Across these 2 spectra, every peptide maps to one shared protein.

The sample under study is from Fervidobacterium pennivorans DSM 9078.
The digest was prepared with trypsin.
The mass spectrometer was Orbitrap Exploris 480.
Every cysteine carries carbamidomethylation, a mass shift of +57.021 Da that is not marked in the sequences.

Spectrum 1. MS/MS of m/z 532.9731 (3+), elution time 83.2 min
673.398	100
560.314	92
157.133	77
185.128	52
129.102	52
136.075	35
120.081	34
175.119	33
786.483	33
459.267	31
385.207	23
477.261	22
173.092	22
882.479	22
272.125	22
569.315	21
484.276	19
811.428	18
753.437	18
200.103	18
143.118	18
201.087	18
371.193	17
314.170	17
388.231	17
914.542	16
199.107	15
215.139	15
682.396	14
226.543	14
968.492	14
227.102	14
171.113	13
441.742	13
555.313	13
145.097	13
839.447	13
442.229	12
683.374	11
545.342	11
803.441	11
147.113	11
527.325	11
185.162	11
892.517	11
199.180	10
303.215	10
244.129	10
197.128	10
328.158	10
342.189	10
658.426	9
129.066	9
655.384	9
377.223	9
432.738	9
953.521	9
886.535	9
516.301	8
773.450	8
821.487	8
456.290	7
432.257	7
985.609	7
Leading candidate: IAEAVAQQILTAVNR
Confidence: almost certain, 99%
Identified fragments:
673.398	100 y6
560.314	92 y5
157.133	77 a2
185.128	52 b2
129.102	52 unassigned
136.075	35 unassigned
120.081	34 unassigned
175.119	33 y1
786.483	33 y7
459.267	31 y4
385.207	23 b4
477.261	22 unassigned
173.092	22 int(TA)
882.479	22 unassigned
272.125	22 int(AEA)
569.315	21 unassigned
484.276	19 b5
811.428	18 b8
753.437	18 unassigned
200.103	18 int(AQ)
143.118	18 int(AV-CO)
201.087	18 int(AE)
371.193	17 int(AEAV)
314.170	17 b3
388.231	17 y3
914.542	16 y8
199.107	15 unassigned
215.139	15 int(LT)
682.396	14 unassigned
226.543	14 unassigned
968.492	14 unassigned
227.102	14 unassigned
171.113	13 int(AV)
441.742	13 unassigned
555.313	13 b6
145.097	13 int(TA-CO)
839.447	13 unassigned
442.229	12 unassigned
683.374	11 b7
545.342	11 unassigned
803.441	11 unassigned
147.113	11 unassigned
527.325	11 unassigned
185.162	11 unassigned
892.517	11 unassigned
199.180	10 unassigned
303.215	10 unassigned
244.129	10 unassigned
197.128	10 int(LT-H2O)
328.158	10 unassigned
342.189	10 unassigned
658.426	9 unassigned
129.066	9 unassigned
655.384	9 y6-H2O
377.223	9 unassigned
432.738	9 unassigned
953.521	9 unassigned
886.535	9 unassigned
516.301	8 unassigned
773.450	8 unassigned
821.487	8 unassigned
456.290	7 unassigned
432.257	7 unassigned
985.609	7 unassigned

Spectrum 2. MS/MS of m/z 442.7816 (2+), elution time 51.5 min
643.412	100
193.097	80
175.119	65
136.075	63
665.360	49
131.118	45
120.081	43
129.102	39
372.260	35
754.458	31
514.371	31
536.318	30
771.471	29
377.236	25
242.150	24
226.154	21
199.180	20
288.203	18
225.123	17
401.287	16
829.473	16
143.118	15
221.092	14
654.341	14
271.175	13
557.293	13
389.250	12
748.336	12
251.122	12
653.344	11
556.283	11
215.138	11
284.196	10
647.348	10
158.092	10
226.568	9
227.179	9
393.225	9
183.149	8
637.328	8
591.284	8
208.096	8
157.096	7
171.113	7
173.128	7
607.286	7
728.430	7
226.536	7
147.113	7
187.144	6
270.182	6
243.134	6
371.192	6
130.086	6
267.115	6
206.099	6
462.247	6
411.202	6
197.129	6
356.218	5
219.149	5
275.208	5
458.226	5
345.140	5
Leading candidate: LQELIIR
Confidence: almost certain, 99%
Identified fragments:
643.412	100 y5
193.097	80 unassigned
175.119	65 y1
136.075	63 unassigned
665.360	49 unassigned
131.118	45 unassigned
120.081	43 unassigned
129.102	39 unassigned
372.260	35 unassigned
754.458	31 unassigned
514.371	31 y4
536.318	30 unassigned
771.471	29 y6
377.236	25 y6-H2O^2+
242.150	24 b2
226.154	21 unassigned
199.180	20 unassigned
288.203	18 y2
225.123	17 b2-NH3
401.287	16 y3
829.473	16 unassigned
143.118	15 unassigned
221.092	14 unassigned
654.341	14 unassigned
271.175	13 y2-NH3
557.293	13 unassigned
389.250	12 unassigned
748.336	12 unassigned
251.122	12 unassigned
653.344	11 unassigned
556.283	11 unassigned
215.138	11 unassigned
284.196	10 unassigned
647.348	10 unassigned
158.092	10 y1-NH3
226.568	9 unassigned
227.179	9 unassigned
393.225	9 unassigned
183.149	8 unassigned
637.328	8 unassigned
591.284	8 unassigned
208.096	8 unassigned
157.096	7 unassigned
171.113	7 unassigned
173.128	7 unassigned
607.286	7 unassigned
728.430	7 unassigned
226.536	7 unassigned
147.113	7 unassigned
187.144	6 unassigned
270.182	6 unassigned
243.134	6 unassigned
371.192	6 b3
130.086	6 unassigned
267.115	6 unassigned
206.099	6 unassigned
462.247	6 unassigned
411.202	6 unassigned
197.129	6 unassigned
356.218	5 int(ELI)
219.149	5 unassigned
275.208	5 unassigned
458.226	5 unassigned
345.140	5 unassigned

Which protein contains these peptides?
Serine phosphatase RsbU, regulator of sigma subunit (Ferpe_0331, H9UAC9).

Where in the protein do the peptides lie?
IAEAVAQQILTAVNR (202-216), LQELIIR (422-428).

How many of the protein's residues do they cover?
5% coverage, from 22 of 466 residues.